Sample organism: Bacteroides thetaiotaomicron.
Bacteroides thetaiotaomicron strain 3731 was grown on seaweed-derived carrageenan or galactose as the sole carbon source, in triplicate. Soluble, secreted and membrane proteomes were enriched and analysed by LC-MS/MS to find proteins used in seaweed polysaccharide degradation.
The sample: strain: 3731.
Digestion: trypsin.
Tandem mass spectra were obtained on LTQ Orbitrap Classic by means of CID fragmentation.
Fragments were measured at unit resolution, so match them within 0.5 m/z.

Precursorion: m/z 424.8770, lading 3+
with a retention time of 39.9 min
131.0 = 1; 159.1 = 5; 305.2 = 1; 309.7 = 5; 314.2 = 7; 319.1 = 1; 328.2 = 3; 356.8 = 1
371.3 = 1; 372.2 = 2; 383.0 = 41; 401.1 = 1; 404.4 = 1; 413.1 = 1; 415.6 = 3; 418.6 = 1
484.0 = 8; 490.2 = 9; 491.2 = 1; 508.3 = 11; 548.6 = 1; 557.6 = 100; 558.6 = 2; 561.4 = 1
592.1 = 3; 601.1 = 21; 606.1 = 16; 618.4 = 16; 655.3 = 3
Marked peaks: 618.4 y6 | 309.7 y6^2 | 383.0 y7^2 +F | 508.3 b4 | 655.3 b5 +F | 328.2 b5^2 | 314.2 y3-NH3 | 490.2 b4-H2O | 491.2 b4-H2O isotope
Ranking:
* KYDTFGDDALK (high)
Modifications: none | Theoretical neutral mass: 1271.6034 Da | Precursor error: +4.5 ppm | Share of listed intensity explained: 36% | Cleavages seen: 2 of 10